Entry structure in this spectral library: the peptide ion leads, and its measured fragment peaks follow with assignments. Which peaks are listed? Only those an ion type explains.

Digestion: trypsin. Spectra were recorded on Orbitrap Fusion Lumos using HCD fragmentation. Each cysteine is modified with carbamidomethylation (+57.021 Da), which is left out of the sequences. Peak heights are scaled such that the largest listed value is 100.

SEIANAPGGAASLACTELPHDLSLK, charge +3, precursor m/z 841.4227
mz[186.087]=11(internal AN)  mz[189.086]=23(a2+)  mz[212.102]=11(internal PGG)  mz[217.081]=63(b2+)
mz[257.124]=12(internal ANA)  mz[283.139]=24(internal NAP)  mz[299.171]=13(internal IAN)  mz[330.165]=35(b3+)
mz[347.228]=13(y3+)  mz[354.176]=23(internal ANAP)  mz[370.208]=10(internal IANA)  mz[401.202]=13(b4+)
mz[441.209]=15(internal PGGAAS)  mz[460.312]=12(y4+)  mz[498.218]=12(b5-NH3+)  mz[569.257]=9(b6-NH3+)
mz[575.338]=11(y5+)  mz[586.282]=38(b6+)  mz[809.450]=85(y7+)  mz[922.534]=15(y8+)
mz[959.985]=12(y19-H2O++)  mz[968.991]=100(y19++)  mz[1004.507]=13(y20++)  mz[1051.576]=11(y9+)
mz[1152.622]=18(y10+)  mz[1312.653]=33(y11+)  mz[1383.688]=41(y12+)  mz[1496.772]=14(y13+)
mz[1497.776]=14(y13+ isotope)  mz[1583.802]=22(y14+)  mz[1654.846]=9(y15+)  mz[1655.846]=10(y15+ isotope)
Probability: 99%